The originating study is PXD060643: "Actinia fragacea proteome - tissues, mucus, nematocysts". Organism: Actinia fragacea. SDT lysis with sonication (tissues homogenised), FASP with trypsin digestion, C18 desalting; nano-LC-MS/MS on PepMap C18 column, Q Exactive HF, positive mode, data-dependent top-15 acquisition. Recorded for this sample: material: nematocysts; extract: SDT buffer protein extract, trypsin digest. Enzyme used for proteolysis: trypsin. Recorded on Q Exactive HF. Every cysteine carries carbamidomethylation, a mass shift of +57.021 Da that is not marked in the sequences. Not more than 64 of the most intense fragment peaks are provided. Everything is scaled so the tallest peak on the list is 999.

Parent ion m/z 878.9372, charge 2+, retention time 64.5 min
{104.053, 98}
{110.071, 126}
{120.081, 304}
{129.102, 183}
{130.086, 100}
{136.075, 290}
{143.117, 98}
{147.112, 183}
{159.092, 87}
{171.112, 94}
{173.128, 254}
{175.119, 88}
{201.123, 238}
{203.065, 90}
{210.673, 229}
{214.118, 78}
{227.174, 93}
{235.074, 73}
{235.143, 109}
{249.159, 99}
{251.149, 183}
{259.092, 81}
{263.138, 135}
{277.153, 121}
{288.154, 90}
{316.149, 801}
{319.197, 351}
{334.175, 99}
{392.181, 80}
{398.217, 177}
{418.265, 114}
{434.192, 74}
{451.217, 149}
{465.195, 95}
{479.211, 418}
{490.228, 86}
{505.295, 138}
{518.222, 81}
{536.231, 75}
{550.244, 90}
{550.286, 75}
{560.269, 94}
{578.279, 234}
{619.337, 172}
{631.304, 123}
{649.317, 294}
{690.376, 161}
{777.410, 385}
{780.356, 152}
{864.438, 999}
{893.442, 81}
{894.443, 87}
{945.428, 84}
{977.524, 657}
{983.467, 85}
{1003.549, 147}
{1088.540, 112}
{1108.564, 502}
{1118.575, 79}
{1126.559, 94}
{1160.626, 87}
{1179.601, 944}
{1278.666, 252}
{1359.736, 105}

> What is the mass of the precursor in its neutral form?
1755.860 Da, found by subtracting 1.00728 from the m/z and multiplying the difference by 2.

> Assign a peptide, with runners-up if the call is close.
SDIYVAMLSSANSVTAK
Est. probability: 90%
Runners-up: -

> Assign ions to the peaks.
104.053: imm(M); 129.102: y1-H2O; 130.086: y1-NH3; 136.075: imm(Y); 143.117: VA-CO internal; 147.112: y1; 171.112: VA internal; 201.123: y2-NH3; 203.065: b2; 235.143: YV-CO internal; 249.159: IY-CO internal; 263.138: YV internal; 277.153: IY internal; 288.154: a3; 316.149: b3; 319.197: y3; 334.175: YVA internal; 392.181: DIY internal; 418.265: y4; 451.217: a4; 479.211: b4; 505.295: y5; 550.286: a5; 560.269: b5-H2O; 578.279: b5; 619.337: y6; 631.304: b6-H2O; 649.317: b6; 690.376: y7; 777.410: y8; 780.356: b7; 864.438: y9; 893.442: b8; 894.443: b8 M+1; 977.524: y10; 1108.564: y11; 1179.601: y12; 1278.666: y13

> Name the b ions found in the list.
b2, b3, b4, b5, b6, b7 and b8.